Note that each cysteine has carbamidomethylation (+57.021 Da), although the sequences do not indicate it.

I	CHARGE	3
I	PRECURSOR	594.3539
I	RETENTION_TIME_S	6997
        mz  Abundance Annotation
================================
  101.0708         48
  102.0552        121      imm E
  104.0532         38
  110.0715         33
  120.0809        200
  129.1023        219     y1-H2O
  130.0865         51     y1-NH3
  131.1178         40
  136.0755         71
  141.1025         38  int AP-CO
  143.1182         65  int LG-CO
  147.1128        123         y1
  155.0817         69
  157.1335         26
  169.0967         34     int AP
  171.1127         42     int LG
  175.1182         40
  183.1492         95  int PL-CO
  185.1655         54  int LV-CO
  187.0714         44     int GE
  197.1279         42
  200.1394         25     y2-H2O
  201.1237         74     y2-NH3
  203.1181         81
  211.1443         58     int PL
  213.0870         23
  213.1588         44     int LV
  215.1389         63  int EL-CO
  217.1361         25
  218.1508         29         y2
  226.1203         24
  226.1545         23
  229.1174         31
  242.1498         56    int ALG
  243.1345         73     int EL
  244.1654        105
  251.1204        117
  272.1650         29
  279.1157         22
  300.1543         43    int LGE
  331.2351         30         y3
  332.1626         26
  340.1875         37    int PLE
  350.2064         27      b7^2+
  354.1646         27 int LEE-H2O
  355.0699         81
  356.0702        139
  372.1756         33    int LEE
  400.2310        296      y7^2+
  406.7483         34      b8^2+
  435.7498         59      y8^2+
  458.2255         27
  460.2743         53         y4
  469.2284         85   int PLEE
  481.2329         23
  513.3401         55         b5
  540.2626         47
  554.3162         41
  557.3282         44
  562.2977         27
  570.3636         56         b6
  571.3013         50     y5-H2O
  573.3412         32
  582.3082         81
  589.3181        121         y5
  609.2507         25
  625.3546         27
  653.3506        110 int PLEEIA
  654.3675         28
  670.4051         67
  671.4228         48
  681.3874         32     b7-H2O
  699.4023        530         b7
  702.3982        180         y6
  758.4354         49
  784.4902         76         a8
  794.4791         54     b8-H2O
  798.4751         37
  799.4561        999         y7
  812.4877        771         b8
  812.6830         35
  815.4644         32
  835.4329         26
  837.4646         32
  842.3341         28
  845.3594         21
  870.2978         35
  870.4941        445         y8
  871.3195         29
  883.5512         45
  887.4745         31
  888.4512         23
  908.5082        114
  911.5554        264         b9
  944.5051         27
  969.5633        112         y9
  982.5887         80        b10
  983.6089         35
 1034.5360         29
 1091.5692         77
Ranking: {"KISALGELVAPLEEIAK": "near certain, 99%"}
Mods: none; Monoisotopic mass: 1780.0346 Da; Order taken from the database: K1-L5

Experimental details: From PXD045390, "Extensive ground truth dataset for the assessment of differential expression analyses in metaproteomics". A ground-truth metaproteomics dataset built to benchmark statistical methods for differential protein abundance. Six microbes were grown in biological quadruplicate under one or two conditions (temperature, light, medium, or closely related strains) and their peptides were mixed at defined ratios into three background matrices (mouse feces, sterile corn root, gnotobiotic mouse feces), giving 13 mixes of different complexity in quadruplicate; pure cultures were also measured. For digestion, trypsin was used. How were the spectra acquired? On Orbitrap Exploris 480, using HCD.